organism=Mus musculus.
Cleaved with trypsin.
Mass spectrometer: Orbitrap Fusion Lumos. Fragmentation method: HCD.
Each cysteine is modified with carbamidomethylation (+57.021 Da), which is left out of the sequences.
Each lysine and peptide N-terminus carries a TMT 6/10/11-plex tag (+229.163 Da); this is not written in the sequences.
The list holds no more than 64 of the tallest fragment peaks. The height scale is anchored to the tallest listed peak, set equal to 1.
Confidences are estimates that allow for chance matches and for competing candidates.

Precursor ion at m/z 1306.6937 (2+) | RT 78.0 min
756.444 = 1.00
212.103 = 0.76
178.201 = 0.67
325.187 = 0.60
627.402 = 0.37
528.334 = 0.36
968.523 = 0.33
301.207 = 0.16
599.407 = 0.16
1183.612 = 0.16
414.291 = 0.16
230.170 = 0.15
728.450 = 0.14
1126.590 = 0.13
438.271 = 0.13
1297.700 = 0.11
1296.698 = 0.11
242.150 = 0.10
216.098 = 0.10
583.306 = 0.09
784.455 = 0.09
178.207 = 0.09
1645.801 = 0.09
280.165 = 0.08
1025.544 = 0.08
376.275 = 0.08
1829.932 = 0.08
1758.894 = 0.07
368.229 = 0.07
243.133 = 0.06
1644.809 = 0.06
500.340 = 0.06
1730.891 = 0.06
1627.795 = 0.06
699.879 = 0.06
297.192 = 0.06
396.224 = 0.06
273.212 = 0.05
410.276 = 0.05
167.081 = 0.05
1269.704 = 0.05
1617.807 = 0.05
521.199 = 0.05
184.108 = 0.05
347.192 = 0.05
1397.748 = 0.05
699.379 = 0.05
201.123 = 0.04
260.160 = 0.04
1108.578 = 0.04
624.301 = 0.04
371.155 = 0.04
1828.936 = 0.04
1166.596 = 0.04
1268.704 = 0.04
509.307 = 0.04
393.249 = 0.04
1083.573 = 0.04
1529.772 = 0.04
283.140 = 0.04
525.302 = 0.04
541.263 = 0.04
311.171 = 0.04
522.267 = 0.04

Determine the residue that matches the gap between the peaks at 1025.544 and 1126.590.
The difference is 101.046, which corresponds to threonine (T), residue mass 101.048.

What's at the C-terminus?
That is leucine or isoleucine (L/I).

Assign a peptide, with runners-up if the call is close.
ALNVEPDGTGLTCSLAPNILSQL (0.99)

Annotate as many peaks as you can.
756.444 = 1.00 b5
212.103 = 0.76 int. PN
178.201 = 0.67 unassigned
325.187 = 0.60 int. PNI
627.402 = 0.37 b4
528.334 = 0.36 b3
968.523 = 0.33 b7
301.207 = 0.16 b1
599.407 = 0.16 a4
1183.612 = 0.16 b10
414.291 = 0.16 b2
230.170 = 0.15 cleaved tag
728.450 = 0.14 a5
1126.590 = 0.13 b9
438.271 = 0.13 int. PNIL
1297.700 = 0.11 b11 iso1
1296.698 = 0.11 b11
242.150 = 0.10 y2-H2O
216.098 = 0.10 int. SQ
583.306 = 0.09 unassigned
784.455 = 0.09 y7
178.207 = 0.09 unassigned
1645.801 = 0.09 b14 iso1
280.165 = 0.08 unassigned
1025.544 = 0.08 b8
376.275 = 0.08 unassigned
1829.932 = 0.08 b16 iso1
1758.894 = 0.07 unassigned
368.229 = 0.07 unassigned
243.133 = 0.06 y2-NH3
1644.809 = 0.06 b14
500.340 = 0.06 a3
1730.891 = 0.06 unassigned
1627.795 = 0.06 b14-NH3
699.879 = 0.06 unassigned
297.192 = 0.06 unassigned
396.224 = 0.06 int. LAPN
273.212 = 0.05 a1
410.276 = 0.05 unassigned
167.081 = 0.05 unassigned
1269.704 = 0.05 a11 iso1
1617.807 = 0.05 unassigned
521.199 = 0.05 unassigned
184.108 = 0.05 int. PN-CO
347.192 = 0.05 y3
1397.748 = 0.05 b12
699.379 = 0.05 unassigned
201.123 = 0.04 int. SL
260.160 = 0.04 y2
1108.578 = 0.04 b9-H2O
624.301 = 0.04 unassigned
371.155 = 0.04 int. PDGT
1828.936 = 0.04 b16
1166.596 = 0.04 b10-NH3
1268.704 = 0.04 a11
509.307 = 0.04 unassigned
393.249 = 0.04 unassigned
1083.573 = 0.04 unassigned
1529.772 = 0.04 unassigned
283.140 = 0.04 int. APN
525.302 = 0.04 int. PNILS
541.263 = 0.04 int. PDGTGL
311.171 = 0.04 unassigned
522.267 = 0.04 unassigned

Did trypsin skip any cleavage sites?
It has none.

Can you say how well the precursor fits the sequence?
Referenced to the computed m/z of 1306.6938, the error is -0.1 ppm.